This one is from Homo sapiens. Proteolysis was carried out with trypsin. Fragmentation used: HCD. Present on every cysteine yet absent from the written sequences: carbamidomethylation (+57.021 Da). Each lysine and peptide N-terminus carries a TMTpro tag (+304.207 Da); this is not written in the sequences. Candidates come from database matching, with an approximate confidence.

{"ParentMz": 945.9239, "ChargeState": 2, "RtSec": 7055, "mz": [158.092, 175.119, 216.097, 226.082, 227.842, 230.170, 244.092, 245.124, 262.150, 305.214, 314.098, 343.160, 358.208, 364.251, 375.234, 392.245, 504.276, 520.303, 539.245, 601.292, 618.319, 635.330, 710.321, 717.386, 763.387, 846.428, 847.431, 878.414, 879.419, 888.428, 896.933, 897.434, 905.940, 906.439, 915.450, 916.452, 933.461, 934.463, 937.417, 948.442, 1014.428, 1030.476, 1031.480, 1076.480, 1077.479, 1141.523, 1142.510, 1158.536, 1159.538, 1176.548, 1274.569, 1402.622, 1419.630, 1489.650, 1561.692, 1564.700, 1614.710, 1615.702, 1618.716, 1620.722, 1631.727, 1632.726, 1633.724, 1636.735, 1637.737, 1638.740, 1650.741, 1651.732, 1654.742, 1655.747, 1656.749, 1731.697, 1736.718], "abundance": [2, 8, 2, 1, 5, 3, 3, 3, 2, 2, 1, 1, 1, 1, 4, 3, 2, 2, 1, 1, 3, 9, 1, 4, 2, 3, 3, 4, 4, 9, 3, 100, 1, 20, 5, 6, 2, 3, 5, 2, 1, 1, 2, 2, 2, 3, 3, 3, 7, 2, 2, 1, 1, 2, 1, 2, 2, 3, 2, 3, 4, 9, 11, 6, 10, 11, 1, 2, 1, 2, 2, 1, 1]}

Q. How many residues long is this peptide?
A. Length: 13 residues.

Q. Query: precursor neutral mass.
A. Result 1889.833 Da; calc: (m/z − 1.00728) × 2.

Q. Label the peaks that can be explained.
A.
158.092 y1-NH3
175.119 y1
245.124 y2-NH3
262.150 y2
305.214 cleaved tag
343.160 internal-EVN
358.208 y3-NH3
364.251 a1
375.234 y3
392.245 b1
504.276 y4
520.303 b2
601.292 y5-NH3
618.319 y5
635.330 b3
717.386 y6
763.387 b4
846.428 y7
878.414 b5
879.419 b5 iso1
896.933 precursor-H3PO4^2
915.450 y8-H3PO4
1030.476 y9-H3PO4
1076.480 b7-H3PO4
1077.479 b7-H3PO4 iso1
1158.536 y10-H3PO4

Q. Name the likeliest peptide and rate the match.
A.
1) SQDQDS[Phospho]EVNELSR: 99%

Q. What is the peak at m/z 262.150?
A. m/z 262.150 is assigned as y2, that is, the last 2 residues (SR), charge 1+.

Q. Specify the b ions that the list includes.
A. b1, b2, b3, b4 and b5.

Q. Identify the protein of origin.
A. Zinc finger CCCH domain-containing protein 18 (ZC3H18, Q86VM9), residues 78 to 90.

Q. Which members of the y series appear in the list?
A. y1, y2, y3, y4, y5, y6 and y7.